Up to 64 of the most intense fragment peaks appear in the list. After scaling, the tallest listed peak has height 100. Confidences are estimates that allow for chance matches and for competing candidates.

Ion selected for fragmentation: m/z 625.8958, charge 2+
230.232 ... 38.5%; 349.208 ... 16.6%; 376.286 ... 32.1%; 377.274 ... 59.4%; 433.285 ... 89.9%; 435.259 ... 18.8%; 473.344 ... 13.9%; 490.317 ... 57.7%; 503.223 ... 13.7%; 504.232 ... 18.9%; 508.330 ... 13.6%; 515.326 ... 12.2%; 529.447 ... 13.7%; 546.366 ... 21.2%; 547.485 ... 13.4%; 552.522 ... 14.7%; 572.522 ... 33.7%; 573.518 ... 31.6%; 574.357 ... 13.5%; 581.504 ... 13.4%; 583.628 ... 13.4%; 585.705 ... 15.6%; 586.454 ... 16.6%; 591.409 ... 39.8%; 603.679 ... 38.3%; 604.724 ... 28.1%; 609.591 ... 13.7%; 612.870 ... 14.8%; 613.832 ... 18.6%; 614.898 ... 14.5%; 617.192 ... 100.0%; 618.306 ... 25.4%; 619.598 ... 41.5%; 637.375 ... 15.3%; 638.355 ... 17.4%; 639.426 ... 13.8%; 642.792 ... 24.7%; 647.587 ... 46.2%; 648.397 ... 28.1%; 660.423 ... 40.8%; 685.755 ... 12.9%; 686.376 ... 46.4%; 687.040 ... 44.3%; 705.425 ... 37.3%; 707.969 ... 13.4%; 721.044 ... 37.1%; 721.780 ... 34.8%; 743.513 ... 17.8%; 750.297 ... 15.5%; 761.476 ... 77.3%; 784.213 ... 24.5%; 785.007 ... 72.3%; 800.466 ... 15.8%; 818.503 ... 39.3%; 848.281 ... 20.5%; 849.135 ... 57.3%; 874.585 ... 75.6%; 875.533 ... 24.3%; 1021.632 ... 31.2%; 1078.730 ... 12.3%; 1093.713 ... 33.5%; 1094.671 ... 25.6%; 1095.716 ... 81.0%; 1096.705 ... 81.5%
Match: (+229.16)-FLTNLGK(+229.16)
Probability: 0.99
Modifications: a TMT 6/10/11-plex tag on the N-terminus and a TMT 6/10/11-plex tag on K7 | Theoretical neutral mass: 1249.7800 Da | Precursor mass error: -2.4 ppm | Intensity explained: 25% | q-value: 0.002 | Protein: Fatty acid synthase (Fasn, P12785) | Protein's organism: Rattus norvegicus | Measured neutral mass: 1249.777 Da
Peak annotations: 376.286 is y1, 433.285 is y2, 546.366 is y3, 660.423 is y4, 761.476 is y5, 874.585 is y6, 490.317 is b2, 705.425 is b4, 818.503 is b5, 875.533 is b6, 800.466 is b5-H2O

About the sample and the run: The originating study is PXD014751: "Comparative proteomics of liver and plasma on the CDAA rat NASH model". Origin (species): Rattus norvegicus. The sample: strain: Han Wistar (RjHan:WI); time: 12 weeks on diet; diet: CDAA and CSAA animals mixed in one TMT plex. The enzyme used for digestion was trypsin. Instrument: Orbitrap Fusion Lumos; fragmentation: CID.